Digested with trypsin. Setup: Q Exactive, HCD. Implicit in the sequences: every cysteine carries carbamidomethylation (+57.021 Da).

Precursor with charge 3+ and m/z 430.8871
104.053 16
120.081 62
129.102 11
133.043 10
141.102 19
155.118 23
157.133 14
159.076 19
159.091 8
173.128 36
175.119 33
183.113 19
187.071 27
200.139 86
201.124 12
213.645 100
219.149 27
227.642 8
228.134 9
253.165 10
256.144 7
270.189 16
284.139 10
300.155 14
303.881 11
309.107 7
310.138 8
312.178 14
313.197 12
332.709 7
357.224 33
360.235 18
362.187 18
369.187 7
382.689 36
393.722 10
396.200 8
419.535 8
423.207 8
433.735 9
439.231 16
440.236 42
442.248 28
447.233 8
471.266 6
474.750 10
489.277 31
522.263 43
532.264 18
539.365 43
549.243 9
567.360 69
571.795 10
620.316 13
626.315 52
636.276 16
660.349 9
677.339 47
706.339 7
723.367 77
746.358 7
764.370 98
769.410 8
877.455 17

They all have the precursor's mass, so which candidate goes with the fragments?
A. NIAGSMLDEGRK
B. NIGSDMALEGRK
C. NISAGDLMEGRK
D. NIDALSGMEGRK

Answer: D

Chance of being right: 99%
Ion assignments: imm M at 104.053, y1-H2O at 129.102, a2 at 200.139, b2 at 228.134, internal IDA at 300.155, y3 at 360.235, y7²⁺ at 382.689, y8²⁺ at 439.231, y4-H2O at 471.266, y9²⁺ at 474.750, y4 at 489.277, y10²⁺ at 532.264, y5 at 620.316, y6 at 677.339, y7-H2O at 746.358, y7 at 764.370, y8 at 877.455
Apparently also in the isolation window: LRSPLPWQHR/3 at m/z 430.58, with y1 at 175.119, y2 at 312.178, b3 at 357.224, y3 at 440.236, b5 at 567.360, y4 at 626.315, y5 at 723.367